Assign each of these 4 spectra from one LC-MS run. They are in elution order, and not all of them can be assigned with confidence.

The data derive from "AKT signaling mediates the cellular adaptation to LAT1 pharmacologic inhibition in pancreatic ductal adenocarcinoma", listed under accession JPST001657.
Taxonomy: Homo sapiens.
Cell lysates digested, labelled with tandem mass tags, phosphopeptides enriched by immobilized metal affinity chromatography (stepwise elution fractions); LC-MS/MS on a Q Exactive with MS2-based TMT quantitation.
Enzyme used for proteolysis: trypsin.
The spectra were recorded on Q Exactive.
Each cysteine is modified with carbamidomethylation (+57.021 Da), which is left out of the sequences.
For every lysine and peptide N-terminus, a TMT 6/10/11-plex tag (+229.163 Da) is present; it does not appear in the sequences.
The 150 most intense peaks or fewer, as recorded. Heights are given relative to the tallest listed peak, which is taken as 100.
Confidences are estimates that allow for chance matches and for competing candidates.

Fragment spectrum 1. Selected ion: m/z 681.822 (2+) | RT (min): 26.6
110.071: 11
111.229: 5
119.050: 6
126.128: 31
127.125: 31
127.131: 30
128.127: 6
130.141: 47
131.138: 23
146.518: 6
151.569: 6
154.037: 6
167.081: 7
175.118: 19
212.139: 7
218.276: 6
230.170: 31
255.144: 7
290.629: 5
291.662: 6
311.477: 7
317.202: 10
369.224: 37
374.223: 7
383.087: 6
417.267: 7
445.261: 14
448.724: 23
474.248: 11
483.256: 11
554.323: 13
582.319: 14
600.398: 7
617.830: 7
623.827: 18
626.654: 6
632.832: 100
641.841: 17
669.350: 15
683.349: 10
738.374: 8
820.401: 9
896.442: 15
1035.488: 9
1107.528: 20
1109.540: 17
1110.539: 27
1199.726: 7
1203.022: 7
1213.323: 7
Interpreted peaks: 175.118 is y1 +R; 369.224 is y3 +PP; 317.202 is b1 +S; 374.223 is b2 +G; 445.261 is b3 +A; 582.319 is b4 +H; 669.350 is b5 +S; 255.144 is y2-17; 820.401 is y8-98; 738.374 is b6-18; 896.442 is b8-98; 448.724 is b8-98^2; 417.267 is a3; 554.323 is a4; 632.832 is parent-98^2; 110.071 is H immonium; 230.170 is tag ion; 126.128 is tag reporter; 127.125 is tag reporter; 127.131 is tag reporter; 128.127 is tag reporter; 130.141 is tag reporter; 131.138 is tag reporter
Top hit: SGAHSSAS(ph)PPR (50%); SGAHSS(ph)ASPPR (45%)
The peaks do not settle the modification site.

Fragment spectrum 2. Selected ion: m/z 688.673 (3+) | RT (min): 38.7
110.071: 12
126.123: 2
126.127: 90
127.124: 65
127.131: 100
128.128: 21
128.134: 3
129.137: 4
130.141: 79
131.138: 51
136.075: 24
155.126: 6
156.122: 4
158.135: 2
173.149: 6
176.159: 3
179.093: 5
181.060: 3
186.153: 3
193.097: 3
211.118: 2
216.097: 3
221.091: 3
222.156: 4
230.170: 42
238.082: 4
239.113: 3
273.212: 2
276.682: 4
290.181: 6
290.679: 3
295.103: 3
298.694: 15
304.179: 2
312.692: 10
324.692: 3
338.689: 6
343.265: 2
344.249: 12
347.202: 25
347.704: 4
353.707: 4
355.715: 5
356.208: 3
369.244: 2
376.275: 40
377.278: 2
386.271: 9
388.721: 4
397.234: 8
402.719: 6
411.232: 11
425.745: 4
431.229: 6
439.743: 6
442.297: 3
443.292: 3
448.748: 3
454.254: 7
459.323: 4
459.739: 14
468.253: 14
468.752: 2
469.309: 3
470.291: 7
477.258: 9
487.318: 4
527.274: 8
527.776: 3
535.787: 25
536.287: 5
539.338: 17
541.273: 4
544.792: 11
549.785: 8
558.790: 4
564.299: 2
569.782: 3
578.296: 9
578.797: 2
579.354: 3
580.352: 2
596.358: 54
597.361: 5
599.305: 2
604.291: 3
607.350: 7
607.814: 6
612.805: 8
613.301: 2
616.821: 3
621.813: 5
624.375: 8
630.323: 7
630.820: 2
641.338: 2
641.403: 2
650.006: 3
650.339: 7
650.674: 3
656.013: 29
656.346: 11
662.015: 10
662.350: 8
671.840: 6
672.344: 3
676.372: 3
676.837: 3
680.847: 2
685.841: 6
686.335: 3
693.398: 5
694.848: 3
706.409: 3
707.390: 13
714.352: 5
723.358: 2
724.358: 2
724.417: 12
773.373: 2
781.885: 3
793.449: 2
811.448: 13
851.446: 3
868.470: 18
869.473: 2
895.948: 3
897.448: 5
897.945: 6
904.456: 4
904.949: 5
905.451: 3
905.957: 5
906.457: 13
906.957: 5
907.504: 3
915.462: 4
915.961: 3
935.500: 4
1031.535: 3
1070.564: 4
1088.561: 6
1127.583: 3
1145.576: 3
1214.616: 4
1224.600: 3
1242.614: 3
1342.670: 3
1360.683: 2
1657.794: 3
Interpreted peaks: 376.275 is y1 +K; 539.338 is y2 +Y; 596.358 is y3 +G; 724.417 is y4 +Q; 811.448 is y5 +S; 868.470 is y6 +G; 1031.535 is y7 +Y; 1088.561 is y8 +G; 1145.576 is y9 +G; 386.271 is b1 +R; 487.318 is b2 +T; 624.375 is b3 +H; 312.692 is b3^2; 706.409 is y4-18; 707.390 is y4-17; 851.446 is y6-17; 469.309 is b2-18; 470.291 is b2-17; 607.350 is b3-17; 304.179 is b3-17^2; 693.398 is b4-98; 347.202 is b4-98^2; 411.232 is b5-98^2; 439.743 is b6-98^2; 935.500 is b7-98; 468.253 is b7-98^2; 549.785 is b8-98^2; 578.296 is b9-98^2; 1242.614 is b10-98; 621.813 is b10-98^2; 685.841 is b11-98^2; 714.352 is b12-98^2; 459.323 is a2; 656.013 is parent-98^3; 193.097 is internal-GY-28; 211.118 is internal-TH-28; 216.097 is internal-SQ; 221.091 is internal-GY; 239.113 is internal-TH; 110.071 is H immonium; 136.075 is Y immonium; 230.170 is tag ion; 126.123 is tag reporter; 126.127 is tag reporter; 127.124 is tag reporter; 127.131 is tag reporter; 128.128 is tag reporter; 128.134 is tag reporter; 129.137 is tag reporter; 130.141 is tag reporter; 131.138 is tag reporter; 347.704 is b4-98^2+i; 377.278 is y1+i; 468.752 is b7-98^2+i; 578.797 is b9-98^2+i; 597.361 is y3+i; 656.346 is parent-98^3+i; 869.473 is y6+i
Top hit: RTHS(ph)QGGYGSQGYK (99%)
Modified residues: phosphorylation on S4
Formula: C80[13C]8H137N24[15N]2O29P
Theoretical neutral mass: 2062.9991 Da
Bond coverage: 12 of 13

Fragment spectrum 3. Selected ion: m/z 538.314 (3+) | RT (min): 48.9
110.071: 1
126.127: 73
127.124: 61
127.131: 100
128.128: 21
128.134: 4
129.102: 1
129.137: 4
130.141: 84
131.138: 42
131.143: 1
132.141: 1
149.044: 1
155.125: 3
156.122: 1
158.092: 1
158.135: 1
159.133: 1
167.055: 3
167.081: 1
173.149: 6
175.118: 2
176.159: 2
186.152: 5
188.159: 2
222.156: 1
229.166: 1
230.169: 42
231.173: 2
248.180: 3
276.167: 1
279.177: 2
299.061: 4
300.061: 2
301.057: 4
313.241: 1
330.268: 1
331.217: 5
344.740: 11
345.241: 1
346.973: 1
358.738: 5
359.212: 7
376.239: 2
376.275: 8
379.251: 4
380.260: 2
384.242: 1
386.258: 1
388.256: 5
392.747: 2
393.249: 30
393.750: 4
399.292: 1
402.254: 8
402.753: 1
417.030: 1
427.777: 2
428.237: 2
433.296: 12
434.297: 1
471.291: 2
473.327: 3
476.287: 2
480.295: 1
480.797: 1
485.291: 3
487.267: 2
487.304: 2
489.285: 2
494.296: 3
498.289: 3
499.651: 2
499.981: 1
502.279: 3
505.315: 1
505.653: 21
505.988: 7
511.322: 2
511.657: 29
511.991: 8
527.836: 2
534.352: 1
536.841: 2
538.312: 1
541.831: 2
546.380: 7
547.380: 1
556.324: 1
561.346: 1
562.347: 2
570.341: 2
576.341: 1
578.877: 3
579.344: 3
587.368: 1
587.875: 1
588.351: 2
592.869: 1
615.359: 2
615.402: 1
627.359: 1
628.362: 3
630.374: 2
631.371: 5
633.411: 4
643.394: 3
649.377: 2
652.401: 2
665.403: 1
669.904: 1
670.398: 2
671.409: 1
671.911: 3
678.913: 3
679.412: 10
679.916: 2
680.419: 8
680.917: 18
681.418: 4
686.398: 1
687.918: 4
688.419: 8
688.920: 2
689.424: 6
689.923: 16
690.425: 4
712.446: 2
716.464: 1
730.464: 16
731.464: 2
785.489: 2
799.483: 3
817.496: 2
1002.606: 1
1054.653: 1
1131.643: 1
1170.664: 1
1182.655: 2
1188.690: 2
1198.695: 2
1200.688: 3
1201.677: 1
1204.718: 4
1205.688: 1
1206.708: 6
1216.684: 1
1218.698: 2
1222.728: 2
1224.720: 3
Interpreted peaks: 376.275 is y1 +K; 433.296 is y2 +G; 546.380 is y3 +L; 633.411 is y4 +S; 730.464 is y5 +P; 359.212 is b1 +E; 716.464 is b2 +K; 358.738 is b2^2; 615.402 is y4-18; 712.446 is y5-18; 799.483 is y6-98; 578.877 is y7-98^2; 785.489 is b3-98; 393.249 is b3-98^2; 485.291 is b5-98^2; 541.831 is b6-98^2; 570.341 is b7-98^2; 331.217 is a1; 505.653 is parent-98^3; 538.312 is parent^3; 230.169 is tag ion; 126.127 is tag reporter; 127.124 is tag reporter; 127.131 is tag reporter; 128.128 is tag reporter; 128.134 is tag reporter; 129.137 is tag reporter; 130.141 is tag reporter; 131.138 is tag reporter; 131.143 is tag reporter; 132.141 is tag reporter+i; 231.173 is tag ion+i; 393.750 is b3-98^2+i; 434.297 is y2+i; 505.988 is parent-98^3+i; 547.380 is y3+i; 731.464 is y5+i
Top hit: EKS(ph)PSLGK (99%)
Modified residues: phosphorylation on S3
Formula: C60[13C]12H125N13[15N]3O22P
Theoretical neutral mass: 1611.9206 Da
Bond coverage: 7 of 7

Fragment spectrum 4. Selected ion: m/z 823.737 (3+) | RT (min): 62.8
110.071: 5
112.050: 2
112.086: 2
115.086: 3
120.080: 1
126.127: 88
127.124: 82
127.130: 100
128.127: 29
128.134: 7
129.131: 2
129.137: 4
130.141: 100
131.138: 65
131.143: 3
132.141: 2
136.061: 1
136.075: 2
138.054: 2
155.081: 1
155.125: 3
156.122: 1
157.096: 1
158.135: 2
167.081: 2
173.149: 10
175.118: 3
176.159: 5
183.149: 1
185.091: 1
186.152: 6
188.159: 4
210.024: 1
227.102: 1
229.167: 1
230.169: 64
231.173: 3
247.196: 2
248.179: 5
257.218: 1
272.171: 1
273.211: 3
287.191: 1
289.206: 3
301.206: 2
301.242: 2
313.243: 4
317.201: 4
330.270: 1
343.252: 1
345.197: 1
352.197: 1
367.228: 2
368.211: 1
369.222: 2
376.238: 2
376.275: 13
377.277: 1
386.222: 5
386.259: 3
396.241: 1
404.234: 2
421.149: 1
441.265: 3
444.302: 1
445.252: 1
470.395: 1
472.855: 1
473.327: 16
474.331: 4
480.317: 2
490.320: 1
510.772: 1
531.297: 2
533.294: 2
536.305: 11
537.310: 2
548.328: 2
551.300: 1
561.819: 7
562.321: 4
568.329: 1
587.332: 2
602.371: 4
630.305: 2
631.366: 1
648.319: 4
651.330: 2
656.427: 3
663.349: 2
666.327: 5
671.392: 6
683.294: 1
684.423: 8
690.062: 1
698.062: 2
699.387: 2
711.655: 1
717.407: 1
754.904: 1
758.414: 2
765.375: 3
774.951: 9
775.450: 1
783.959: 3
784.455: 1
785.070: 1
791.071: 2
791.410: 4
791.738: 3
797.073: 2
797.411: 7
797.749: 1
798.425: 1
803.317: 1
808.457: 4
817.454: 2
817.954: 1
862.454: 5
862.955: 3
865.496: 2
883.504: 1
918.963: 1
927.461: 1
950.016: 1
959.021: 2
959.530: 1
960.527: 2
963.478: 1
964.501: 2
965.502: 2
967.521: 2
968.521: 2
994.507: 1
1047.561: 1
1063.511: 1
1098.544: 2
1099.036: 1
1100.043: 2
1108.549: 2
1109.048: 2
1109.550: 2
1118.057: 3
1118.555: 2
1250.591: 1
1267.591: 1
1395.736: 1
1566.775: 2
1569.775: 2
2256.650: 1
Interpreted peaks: 376.275 is y1 +K; 536.305 is y2 +C; 651.330 is y3 +D; 765.375 is y4 +N; 561.819 is y5^2 +K; 1395.736 is y8 +ASD; 754.904 is y9^2 +L; 798.425 is y10^2 +S; 862.454 is y12^2 +GA; 317.201 is b1 +S; 803.317 is b5; 386.222 is b2-98; 533.294 is b3-98; 648.319 is b4-98; 289.206 is a1; 791.071 is parent-98^3; 120.080 is F immonium; 230.169 is tag ion; 126.127 is tag reporter; 127.124 is tag reporter; 127.130 is tag reporter; 128.127 is tag reporter; 128.134 is tag reporter; 129.131 is tag reporter; 129.137 is tag reporter; 130.141 is tag reporter; 131.138 is tag reporter; 131.143 is tag reporter; 132.141 is tag reporter+i; 231.173 is tag ion+i; 377.277 is y1+i; 537.310 is y2+i; 562.321 is y5^2+i; 791.410 is parent-98^3+i; 791.738 is parent-98^3+2i; 862.955 is y12^2+i
Top hit: SS(ph)FDGASLASDKNDCK (75%); SSFDGASLAS(ph)DKNDCK (10%); SSFDGAS(ph)LASDKNDCK (10%)
The peaks do not settle the modification site.